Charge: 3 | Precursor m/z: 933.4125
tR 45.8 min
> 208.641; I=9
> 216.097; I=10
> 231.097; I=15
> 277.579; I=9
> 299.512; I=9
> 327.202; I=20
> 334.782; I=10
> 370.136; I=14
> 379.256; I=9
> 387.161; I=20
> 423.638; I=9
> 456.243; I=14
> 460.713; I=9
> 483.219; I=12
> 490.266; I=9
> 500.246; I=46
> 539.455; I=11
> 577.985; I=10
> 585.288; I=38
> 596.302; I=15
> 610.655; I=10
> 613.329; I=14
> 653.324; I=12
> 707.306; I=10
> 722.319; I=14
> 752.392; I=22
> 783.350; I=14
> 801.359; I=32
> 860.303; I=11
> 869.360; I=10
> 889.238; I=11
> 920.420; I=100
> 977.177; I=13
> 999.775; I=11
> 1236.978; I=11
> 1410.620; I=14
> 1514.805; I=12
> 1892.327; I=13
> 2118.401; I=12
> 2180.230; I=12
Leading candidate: NTGNLLGVC(+57.02)GM(+15.99)NYFASYPTKEESET
Conf.: 90%
Modifications: carbamidomethylation on C9 and oxidation on M11; Formula: C119H180N30O44S2; Explained intensity: 61%; Bond coverage: 7 of 24; Measured neutral mass: 2797.216 Da; Termini: one end was not made by the enzyme
Ions assigned: 920.420 y8+, 500.246 b5+, 585.288 int PTKEE, 752.392 b8-NH3+, 327.202 int PTK, 387.161 b4+, 231.097 y2-H2O+, 596.302 b6-NH3+, 1410.620 b13+, 722.319 y6+, 456.243 int PTKE, 613.329 b6+, 370.136 b4-NH3+, 653.324 b7-NH3+, 483.219 b5-NH3+, 216.097 b2+, 490.266 int YPTK, 460.713 y8++

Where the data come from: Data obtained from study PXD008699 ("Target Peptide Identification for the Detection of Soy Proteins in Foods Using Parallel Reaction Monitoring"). Source species: Glycine max. Sample details: material: seed (soy ingredient); extract: Tris-HCl urea DTT PVPP buffer, tryptic digest. The sample was digested using trypsin. MS/MS on Q Exactive, fragmentation by HCD.